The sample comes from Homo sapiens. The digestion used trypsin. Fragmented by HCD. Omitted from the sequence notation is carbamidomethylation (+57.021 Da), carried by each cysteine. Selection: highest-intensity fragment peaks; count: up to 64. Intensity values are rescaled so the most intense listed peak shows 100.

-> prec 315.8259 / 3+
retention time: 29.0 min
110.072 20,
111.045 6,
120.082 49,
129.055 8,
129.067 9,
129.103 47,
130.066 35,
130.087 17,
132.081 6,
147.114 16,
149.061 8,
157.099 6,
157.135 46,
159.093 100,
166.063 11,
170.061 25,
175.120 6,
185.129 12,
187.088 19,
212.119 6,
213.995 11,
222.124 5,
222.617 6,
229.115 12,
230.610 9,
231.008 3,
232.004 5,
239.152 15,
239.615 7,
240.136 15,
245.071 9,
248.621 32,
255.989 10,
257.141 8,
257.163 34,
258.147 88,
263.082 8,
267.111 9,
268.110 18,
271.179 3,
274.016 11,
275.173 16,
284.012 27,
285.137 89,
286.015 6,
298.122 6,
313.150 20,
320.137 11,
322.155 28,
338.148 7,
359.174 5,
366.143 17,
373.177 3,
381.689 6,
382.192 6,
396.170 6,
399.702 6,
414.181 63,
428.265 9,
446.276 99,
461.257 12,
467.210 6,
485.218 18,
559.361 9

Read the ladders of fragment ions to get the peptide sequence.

The precursor sits at m/z 315.8259 with charge 3+, so the neutral mass is 944.456 Da.

y ladder, read from the C-terminal end, beginning with water plus a proton (19.018):
y1 147.114: +128.096 = K
y2 275.173: +128.059 = Q
y3 461.257: +186.084 = W
Spacing between the final y ion and MH+: 484.21 = residues left unassigned

b series, N-terminal end first, starting from the mass of a proton (1.007):
b2 285.137: +284.130 = perhaps F + H (order unknown)
b3 414.181: +129.044 = E
b4 485.218: +71.037 = A
Last b ion to whole peptide (MH+, less water): 442.23 = residues left unassigned

Combined: <gap 284.130>EAWQK. These steps give only the mass of each gap.

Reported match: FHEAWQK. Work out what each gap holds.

Gap 284.130 -> FH (284.127)
Calculated mass 944.450 Da; observed 944.456 Da.

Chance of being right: 99%
Labelled peaks: 147.11 y1; 275.17 y2; 461.26 y3; 399.70 y6++; 285.14 b2; 414.18 b3; 485.22 b4; 129.10 y1-H2O; 130.09 y1-NH3; 257.16 y2-H2O; 258.15 y2-NH3; 222.62 y3-NH3++; 396.17 b3-H2O; 467.21 b4-H2O; 257.14 a2; 267.11 int. HE; 320.14 int. HEA-H2O; 338.15 int. HEA; 110.07 imm H; 120.08 imm F; 159.09 imm W